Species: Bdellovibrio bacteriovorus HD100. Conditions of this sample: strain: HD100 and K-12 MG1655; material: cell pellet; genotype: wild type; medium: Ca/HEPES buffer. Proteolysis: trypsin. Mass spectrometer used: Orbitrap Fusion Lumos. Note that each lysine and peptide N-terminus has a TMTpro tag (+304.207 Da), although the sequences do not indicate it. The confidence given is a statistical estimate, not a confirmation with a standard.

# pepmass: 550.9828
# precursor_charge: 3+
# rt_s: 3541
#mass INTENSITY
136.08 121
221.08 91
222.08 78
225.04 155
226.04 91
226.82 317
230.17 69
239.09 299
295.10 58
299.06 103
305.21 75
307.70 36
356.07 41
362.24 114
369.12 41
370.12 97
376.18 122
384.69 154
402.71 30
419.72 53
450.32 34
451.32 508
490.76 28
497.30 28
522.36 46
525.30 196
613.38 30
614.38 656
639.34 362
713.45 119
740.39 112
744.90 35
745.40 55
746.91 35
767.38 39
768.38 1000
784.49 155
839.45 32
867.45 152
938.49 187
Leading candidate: GYNEVAVYK (firm, 99%)
Modified residues: only the fixed ones
Chemical formula: C64[13C]14H121N13[15N]4O21
Monoisotopic mass: 1649.9274 Da
Precursor mass error: -0.5 ppm
Matched intensity: 65%
Backbone bonds with an ion: 8 of 8
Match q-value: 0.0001
Organism: Bdellovibrio bacteriovorus
Residues the ladder does not order: none
Identified fragments:
136.08,immonium Y
305.21,intact tag
307.70,y2(2+)
362.24,b1
451.32,y1
497.30,a2
525.30,b2
614.38,y2
639.34,b3
713.45,y3
740.39,a4
768.38,b4
784.49,y4
839.45,a5
867.45,b5
938.49,b6